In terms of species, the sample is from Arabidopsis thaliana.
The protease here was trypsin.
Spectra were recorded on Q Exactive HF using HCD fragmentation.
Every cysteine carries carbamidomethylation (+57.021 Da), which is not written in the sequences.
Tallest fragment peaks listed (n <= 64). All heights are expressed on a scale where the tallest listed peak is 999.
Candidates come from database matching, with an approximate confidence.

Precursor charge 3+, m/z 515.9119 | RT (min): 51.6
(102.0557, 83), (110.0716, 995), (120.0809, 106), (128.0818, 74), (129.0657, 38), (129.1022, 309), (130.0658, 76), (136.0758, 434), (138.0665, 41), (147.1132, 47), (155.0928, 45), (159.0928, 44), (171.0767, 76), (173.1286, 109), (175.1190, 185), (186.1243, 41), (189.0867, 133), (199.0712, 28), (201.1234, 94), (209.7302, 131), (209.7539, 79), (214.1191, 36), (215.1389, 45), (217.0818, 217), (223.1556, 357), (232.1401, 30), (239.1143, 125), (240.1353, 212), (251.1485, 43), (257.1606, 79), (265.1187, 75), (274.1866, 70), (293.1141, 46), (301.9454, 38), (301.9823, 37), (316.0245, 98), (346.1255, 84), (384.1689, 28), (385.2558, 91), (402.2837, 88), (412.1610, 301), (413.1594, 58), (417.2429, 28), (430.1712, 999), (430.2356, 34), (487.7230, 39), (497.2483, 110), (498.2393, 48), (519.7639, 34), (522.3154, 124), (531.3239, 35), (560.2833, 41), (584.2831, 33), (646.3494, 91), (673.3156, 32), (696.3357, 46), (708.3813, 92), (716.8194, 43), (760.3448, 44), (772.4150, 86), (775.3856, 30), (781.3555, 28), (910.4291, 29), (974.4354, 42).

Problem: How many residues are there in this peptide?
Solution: 13 residues long.

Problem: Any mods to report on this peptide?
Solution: Yes, it carries oxidation on M11.

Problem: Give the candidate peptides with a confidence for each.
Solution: ISEEIDVSHVM(+15.99)DR
Confidence: confident, 99%

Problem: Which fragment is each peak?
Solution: 110.0716 is immonium H; 175.1190 is y1; 173.1286 is a2; 201.1234 is b2; 346.1255 is internal SEE; 102.0557 is immonium E; 760.3448 is y6; 716.8194 is y12 2+; 974.4354 is y8; 487.7230 is y8 2+; 673.3156 is y5; 384.1689 is internal HVM(+15.99)

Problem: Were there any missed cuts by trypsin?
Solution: Zero missed sites.

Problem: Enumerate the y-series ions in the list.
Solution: y1, y5, y6, y8 and y12.

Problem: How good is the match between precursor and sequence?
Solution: Calculated m/z 515.9120 implies an error of -0.1 ppm.

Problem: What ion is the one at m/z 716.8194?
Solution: At m/z 716.8194: y12 2+, corresponding to the last 12 residues (SEEIDVSHVMDR), charge 2+.